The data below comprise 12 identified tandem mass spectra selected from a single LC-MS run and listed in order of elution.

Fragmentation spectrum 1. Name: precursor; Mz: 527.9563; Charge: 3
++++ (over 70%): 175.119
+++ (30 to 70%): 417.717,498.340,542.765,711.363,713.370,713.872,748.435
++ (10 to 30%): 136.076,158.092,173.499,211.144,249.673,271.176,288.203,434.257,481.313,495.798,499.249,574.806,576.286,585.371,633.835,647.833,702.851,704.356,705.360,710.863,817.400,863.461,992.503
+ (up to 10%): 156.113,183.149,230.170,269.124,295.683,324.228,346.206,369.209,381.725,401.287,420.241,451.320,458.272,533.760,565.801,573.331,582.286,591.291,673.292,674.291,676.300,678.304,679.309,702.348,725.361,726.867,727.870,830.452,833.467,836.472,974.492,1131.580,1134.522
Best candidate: [TMTpro]-EREDYSPLIR
Confidence in the match: high, 99%
Alternatives: none
Intensity explained: 59%
Backbone bonds with an ion: 9 of 9
Labelled peaks: y1 at 175.119; y6 at 748.435; b4^2 at 417.717; b6^2 at 542.765; y4 at 498.340; immonium Y at 136.076; b8^2 at 647.833; y5 at 585.371; y1-NH3 at 158.092; y2-NH3 at 271.176; y8 at 992.503; b4-NH3 at 817.400; y2 at 288.203; b5^2 at 499.249; y7 at 863.461; b1 at 434.257; PL internal at 211.144; y4^2 at 249.673; y9^2 at 574.806; y4-NH3 at 481.313; b2-NH3 at 573.331; b6-H2O^2 at 533.760; PL-CO internal at 183.149; b7-H2O^2 at 582.286; b7^2 at 591.291; b2^2 at 295.683; y9-H2O^2 at 565.801; y9-NH3 at 1131.580; PLI internal at 324.228; y3 at 401.287; y8-H2O at 974.492

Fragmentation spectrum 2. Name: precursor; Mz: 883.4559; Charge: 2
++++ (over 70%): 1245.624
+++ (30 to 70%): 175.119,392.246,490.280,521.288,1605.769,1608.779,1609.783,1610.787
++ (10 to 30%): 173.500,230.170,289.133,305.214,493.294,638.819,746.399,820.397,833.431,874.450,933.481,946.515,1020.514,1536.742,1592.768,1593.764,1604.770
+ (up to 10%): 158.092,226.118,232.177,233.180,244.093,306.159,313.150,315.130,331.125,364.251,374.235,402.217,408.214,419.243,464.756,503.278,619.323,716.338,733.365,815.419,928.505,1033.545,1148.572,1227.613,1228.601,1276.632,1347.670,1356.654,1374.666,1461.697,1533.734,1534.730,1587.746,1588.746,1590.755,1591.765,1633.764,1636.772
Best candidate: [TMTpro]-SEPQSLSNEALMR
Confidence in the match: high, 99%
Alternatives: none
Intensity explained: 59%
Backbone bonds with an ion: 12 of 12
Labelled peaks: y11 at 1245.624; b2 at 521.288; y4 at 490.280; b1 at 392.246; y1 at 175.119; a2 at 493.294; y9 at 1020.514; y7 at 820.397; b4 at 746.399; b6 at 946.515; b5 at 833.431; y2-NH3 at 289.133; tag ion at 305.214; y8 at 933.481; precursor-H2O^2 at 874.450; y12 at 1374.666; PQ internal at 226.118; a1 at 364.251; y2 at 306.159; y1-NH3 at 158.092; y11-NH3 at 1228.601; b10 at 1347.670; b2-H2O at 503.278; y5 at 619.323; PQS internal at 313.150; b7 at 1033.545; y3 at 419.243; y6-NH3 at 716.338; b9 at 1276.632; y6 at 733.365; NEA internal at 315.130; y10 at 1148.572; b5-H2O at 815.419; SNE internal at 331.125; b6-H2O at 928.505; y3-NH3 at 402.217; NE internal at 244.093; y11-H2O at 1227.613; y12-H2O at 1356.654

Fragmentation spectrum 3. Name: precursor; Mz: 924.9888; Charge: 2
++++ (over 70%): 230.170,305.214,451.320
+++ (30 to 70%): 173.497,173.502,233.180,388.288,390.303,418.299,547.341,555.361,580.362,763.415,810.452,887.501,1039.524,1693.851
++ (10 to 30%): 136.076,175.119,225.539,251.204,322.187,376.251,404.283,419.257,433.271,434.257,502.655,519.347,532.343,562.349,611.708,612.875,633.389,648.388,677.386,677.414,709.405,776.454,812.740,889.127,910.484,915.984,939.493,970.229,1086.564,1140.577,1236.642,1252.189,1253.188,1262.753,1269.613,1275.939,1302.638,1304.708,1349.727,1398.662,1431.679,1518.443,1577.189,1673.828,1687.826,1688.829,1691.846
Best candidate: [TMTpro]-LETDFETEEK[TMTpro]
Confidence in the match: high, 99%
Alternatives: none
Intensity explained: 48%
Backbone bonds with an ion: 9 of 9
Labelled peaks: tag ion at 305.214; y1 at 451.320; b4 at 763.415; b1 at 418.299; b2 at 547.341; a1 at 390.303; y2 at 580.362; y4 at 810.452; b6 at 1039.524; y3 at 709.405; y6 at 1086.564; b8 at 1269.613; b5 at 910.484; b3 at 648.388; y9 at 1431.679; y8 at 1302.638; a2 at 519.347; y2-H2O at 562.349; y5 at 939.493; precursor-H2O^2 at 915.984; b9 at 1398.662; b7 at 1140.577

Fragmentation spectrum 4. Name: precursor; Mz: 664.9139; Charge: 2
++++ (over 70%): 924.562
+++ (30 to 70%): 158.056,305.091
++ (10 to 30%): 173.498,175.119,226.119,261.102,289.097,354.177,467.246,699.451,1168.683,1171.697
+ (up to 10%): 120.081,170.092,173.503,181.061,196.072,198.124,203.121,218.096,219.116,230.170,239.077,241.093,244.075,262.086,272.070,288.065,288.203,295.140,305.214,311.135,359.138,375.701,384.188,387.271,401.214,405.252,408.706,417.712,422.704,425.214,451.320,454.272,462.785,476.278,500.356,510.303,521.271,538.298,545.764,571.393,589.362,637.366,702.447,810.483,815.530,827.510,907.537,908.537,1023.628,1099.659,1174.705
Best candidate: [TMTpro]-GNIILIPER
Confidence in the match: fairly high, 90%
Alternatives: none
Intensity explained: 9%
Backbone bonds with an ion: 6 of 8
Labelled peaks: y1 at 175.119; b3 at 589.362; y3 at 401.214; y3-NH3 at 384.188; b5 at 815.530; b4 at 702.447; tag ion at 305.214; b2 at 476.278

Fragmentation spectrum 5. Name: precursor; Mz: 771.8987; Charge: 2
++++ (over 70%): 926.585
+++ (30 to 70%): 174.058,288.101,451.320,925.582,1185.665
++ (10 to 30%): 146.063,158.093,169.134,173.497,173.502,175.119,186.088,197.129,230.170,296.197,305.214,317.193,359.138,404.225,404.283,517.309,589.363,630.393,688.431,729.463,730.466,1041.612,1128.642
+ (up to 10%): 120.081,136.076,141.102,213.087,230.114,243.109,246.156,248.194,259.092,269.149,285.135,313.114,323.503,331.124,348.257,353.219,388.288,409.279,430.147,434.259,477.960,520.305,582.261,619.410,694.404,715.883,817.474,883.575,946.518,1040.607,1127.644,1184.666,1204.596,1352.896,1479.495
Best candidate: [Acetyl]-MNAGSDPVVIISAAR
Confidence in the match: high, 99%
Alternatives: none
Intensity explained: 41%
Backbone bonds with an ion: 13 of 14
Labelled peaks: y9 at 925.582; b2 at 288.101; b1 at 174.058; a1 at 146.063; y1 at 175.119; y4 at 404.225; b3 at 359.138; PVV internal at 296.197; y1-NH3 at 158.093; y6 at 630.393; y3 at 317.193; y5 at 517.309; y7 at 729.463; y10 at 1040.607; AGSD internal at 331.124; NAG internal at 243.109; y12 at 1184.666; SAA internal at 230.114; y11 at 1127.644; PVVI internal at 409.279; y2 at 246.156

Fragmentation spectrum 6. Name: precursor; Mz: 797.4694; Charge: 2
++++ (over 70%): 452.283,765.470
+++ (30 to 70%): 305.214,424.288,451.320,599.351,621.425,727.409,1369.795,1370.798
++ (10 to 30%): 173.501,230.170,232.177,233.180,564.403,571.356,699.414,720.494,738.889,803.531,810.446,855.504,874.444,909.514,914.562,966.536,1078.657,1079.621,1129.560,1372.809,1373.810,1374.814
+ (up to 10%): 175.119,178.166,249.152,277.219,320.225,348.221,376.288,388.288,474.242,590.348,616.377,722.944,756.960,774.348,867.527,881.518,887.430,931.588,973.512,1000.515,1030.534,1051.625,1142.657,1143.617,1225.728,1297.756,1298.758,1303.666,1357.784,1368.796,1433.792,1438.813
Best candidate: [TMTpro]-FFQM[Oxidation]VGLK[TMTpro]
Confidence in the match: high, 99%
Alternatives: none
Intensity explained: 64%
Backbone bonds with an ion: 7 of 7
Labelled peaks: precursor-CH4SO^2 at 765.470; b1 at 452.283; y3 at 621.425; y1 at 451.320; b3 at 727.409; a1 at 424.288; tag ion at 305.214; b2 at 599.351; b4-CH4SO at 810.446; y5-CH4SO at 803.531; y4 at 720.494; y7-CH4SO at 1078.657; a2 at 571.356; a3 at 699.414; b5-CH4SO at 909.514; y2 at 564.403; b6-CH4SO at 966.536; b7-CH4SO at 1079.621; b4 at 874.444; y6-CH4SO at 931.588; b5 at 973.512; b7 at 1143.617; y5 at 867.527; b6 at 1030.534; y7 at 1142.657

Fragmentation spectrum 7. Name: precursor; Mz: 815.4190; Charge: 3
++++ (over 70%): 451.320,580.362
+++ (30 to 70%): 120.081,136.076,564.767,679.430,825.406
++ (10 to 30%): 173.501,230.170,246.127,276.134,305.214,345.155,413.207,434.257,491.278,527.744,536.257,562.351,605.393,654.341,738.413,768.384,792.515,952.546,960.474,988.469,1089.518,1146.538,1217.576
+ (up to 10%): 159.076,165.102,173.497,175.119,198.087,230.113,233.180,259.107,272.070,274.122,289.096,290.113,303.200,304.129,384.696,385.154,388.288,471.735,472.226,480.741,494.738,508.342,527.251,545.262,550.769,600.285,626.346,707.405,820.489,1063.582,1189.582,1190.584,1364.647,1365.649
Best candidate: [TMTpro]-EGYNGYTGAFQC[Carbamidomethyl]LVEK[TMTpro]
Confidence in the match: high, 99%
Alternatives: none
Intensity explained: 67%
Backbone bonds with an ion: 15 of 15
Labelled peaks: y2 at 580.362; y1 at 451.320; b5 at 825.406; y3 at 679.430; immonium Y at 136.076; immonium F at 120.081; b6 at 988.469; b9 at 1217.576; b1 at 434.257; FQ internal at 276.134; b4 at 768.384; tag ion at 305.214; b3 at 654.341; y4 at 792.515; C[Carbamidomethyl]L-CO internal at 246.127; y2-H2O at 562.351; b7 at 1089.518; y5 at 952.546; a6 at 960.474; b8 at 1146.538; b2 at 491.278; QC[Carbamidomethyl] internal at 289.096; TGA internal at 230.113; TG internal at 159.076; C[Carbamidomethyl]L internal at 274.122; b10 M+1 at 1365.649; b10 at 1364.647; a9 M+1 at 1190.584; a3 at 626.346; a9 at 1189.582; y6-NH3 at 1063.582

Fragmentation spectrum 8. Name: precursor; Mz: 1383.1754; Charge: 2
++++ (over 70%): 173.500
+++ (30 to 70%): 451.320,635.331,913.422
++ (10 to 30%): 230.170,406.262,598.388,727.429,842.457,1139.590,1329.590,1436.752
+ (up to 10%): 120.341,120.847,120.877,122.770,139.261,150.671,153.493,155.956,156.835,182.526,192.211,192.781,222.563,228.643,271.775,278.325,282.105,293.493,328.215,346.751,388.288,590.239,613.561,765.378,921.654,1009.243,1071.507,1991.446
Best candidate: [TMTpro]-TNDYDWTEPLSPAEDEFK[TMTpro]
Confidence in the match: high, 99%
Alternatives: none
Intensity explained: 41%
Backbone bonds with an ion: 9 of 17
Labelled peaks: b3 at 635.331; b5 at 913.422; y1 at 451.320; b1 at 406.262; y7 at 1139.590; y3 at 727.429; y4 at 842.457; b8 at 1329.590; y10 at 1436.752; y2 at 598.388

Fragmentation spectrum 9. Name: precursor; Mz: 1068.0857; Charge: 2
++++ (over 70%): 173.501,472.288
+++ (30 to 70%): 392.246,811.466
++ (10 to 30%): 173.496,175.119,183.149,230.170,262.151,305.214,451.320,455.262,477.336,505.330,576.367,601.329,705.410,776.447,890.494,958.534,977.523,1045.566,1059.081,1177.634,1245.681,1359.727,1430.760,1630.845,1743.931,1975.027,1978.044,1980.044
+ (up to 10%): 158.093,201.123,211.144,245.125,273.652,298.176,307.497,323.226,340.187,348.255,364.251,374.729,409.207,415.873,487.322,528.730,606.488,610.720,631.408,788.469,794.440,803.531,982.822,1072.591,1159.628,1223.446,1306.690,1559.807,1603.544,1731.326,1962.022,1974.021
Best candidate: [TMTpro]-SLAEANSLSFPLEPLSR
Confidence in the match: high, 99%
Alternatives: none
Intensity explained: 67%
Backbone bonds with an ion: 14 of 16
Labelled peaks: y4 at 472.288; y7 at 811.466; b1 at 392.246; b4 at 705.410; tag ion at 305.214; b2 at 505.330; b3 at 576.367; y1 at 175.119; y9 at 1045.566; y13 at 1430.760; y4-NH3 at 455.262; y11 at 1245.681; b5 at 776.447; PL-CO internal at 183.149; a2 at 477.336; y5 at 601.329; precursor-H2O^2 at 1059.081; b7 at 977.523; y15 at 1630.845; y12 at 1359.727; b9 at 1177.634; y8 at 958.534; y2 at 262.151; b6 at 890.494; y16 at 1743.931; PL internal at 211.144; a1 at 364.251; b9-H2O at 1159.628; y7-NH3 at 794.440; b10-H2O at 1306.690; PLS internal at 298.176; PLE internal at 340.187; y14 at 1559.807; b8-H2O at 1072.591; y1-NH3 at 158.093; y2-NH3 at 245.125; b2-H2O at 487.322; SL internal at 201.123

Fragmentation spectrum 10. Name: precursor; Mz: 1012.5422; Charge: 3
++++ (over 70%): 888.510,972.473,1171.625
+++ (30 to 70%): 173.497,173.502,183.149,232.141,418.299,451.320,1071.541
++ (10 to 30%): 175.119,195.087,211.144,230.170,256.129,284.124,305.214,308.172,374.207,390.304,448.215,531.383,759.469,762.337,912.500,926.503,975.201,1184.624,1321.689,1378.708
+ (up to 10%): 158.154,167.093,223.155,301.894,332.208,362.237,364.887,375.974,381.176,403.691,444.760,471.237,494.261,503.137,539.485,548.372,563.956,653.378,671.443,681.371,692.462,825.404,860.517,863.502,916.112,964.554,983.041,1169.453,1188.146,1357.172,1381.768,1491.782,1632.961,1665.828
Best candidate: [TMTpro]-ILGGNEPGEPIYIGHIVPLGAADTDGR
Confidence in the match: high, 99%
Alternatives: none
Intensity explained: 70%
Backbone bonds with an ion: 16 of 26
Labelled peaks: y10 at 972.473; b6 at 888.510; b9 at 1171.625; y2 at 232.141; y11 at 1071.541; b1 at 418.299; PI-CO internal at 183.149; EPG internal at 284.124; y14 at 1378.708; IGH internal at 308.172; y4 at 448.215; y12 at 1184.624; PI internal at 211.144; PIY internal at 374.207; b2 at 531.383; y8 at 762.337; a1 at 390.304; GH internal at 195.087; tag ion at 305.214; b5 at 759.469; y1 at 175.119; y13 at 1321.689; b15^2 at 926.503; PGEPI internal at 494.261; PIYIGH internal at 681.371; GH-CO internal at 167.093; b11 at 1381.768; b16^2 at 983.041; y15 at 1491.782; a6 at 860.517; PGEP internal at 381.176; YIGH internal at 471.237

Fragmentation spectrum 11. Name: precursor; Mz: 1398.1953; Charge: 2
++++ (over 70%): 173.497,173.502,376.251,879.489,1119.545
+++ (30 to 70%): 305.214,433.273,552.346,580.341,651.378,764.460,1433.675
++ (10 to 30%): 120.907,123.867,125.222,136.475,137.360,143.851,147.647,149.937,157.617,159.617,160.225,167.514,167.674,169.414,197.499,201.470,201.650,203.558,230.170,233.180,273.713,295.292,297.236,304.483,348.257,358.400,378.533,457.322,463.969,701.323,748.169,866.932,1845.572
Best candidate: [TMTpro]-AGFALDEGLANPTDAFTVFYSER
Confidence in the match: fairly high, 90%
Alternatives: none
Intensity explained: 43%
Backbone bonds with an ion: 8 of 22
Labelled peaks: y9 at 1119.545; b6 at 879.489; b1 at 376.251; b4 at 651.378; b3 at 580.341; b2 at 433.273; tag ion at 305.214; a3 at 552.346; b5 at 764.460; a1 at 348.257; y5 at 701.323

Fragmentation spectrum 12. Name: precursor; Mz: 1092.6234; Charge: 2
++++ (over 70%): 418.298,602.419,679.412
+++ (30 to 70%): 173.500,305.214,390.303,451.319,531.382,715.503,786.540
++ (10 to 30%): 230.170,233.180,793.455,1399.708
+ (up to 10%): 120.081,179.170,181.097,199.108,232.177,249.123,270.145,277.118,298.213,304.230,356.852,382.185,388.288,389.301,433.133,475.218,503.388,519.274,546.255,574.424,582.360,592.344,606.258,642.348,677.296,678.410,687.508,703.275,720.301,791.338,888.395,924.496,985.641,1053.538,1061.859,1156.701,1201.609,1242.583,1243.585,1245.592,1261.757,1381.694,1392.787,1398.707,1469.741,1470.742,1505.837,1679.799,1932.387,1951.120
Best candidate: [TMTpro]-ILALAPTFEMNPMK[TMTpro]
Confidence in the match: high, 99%
Alternatives: none
Intensity explained: 83%
Backbone bonds with an ion: 11 of 13
Labelled peaks: b1 at 418.298; b3 at 602.419; y3 at 679.412; b2 at 531.382; b4 at 715.503; b5 at 786.540; y1 at 451.319; a1 at 390.303; tag ion at 305.214; y4 at 793.455; y9 M+1 at 1399.708; PTFE internal at 475.218; y9 at 1398.707; y5 at 924.496; PTFEMN internal at 720.301; y2 at 582.360; a4 at 687.508; a3 at 574.424; a2 at 503.388; immonium F at 120.081; y6 at 1053.538; PTFEM internal at 606.258; PT-H2O internal at 181.097; PT internal at 199.108; LAL internal at 298.213; b11 at 1505.837; FE internal at 277.118; y10 at 1469.741; APT internal at 270.145; TF internal at 249.123

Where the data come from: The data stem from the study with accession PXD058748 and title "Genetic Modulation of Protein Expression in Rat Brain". The specimen is from Rattus norvegicus. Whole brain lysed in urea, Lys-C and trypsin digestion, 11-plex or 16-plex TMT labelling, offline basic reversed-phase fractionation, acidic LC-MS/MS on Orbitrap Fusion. Sample conditions: material: whole brain. Protein digestion was performed with trypsin. Measured on Orbitrap Fusion (HCD).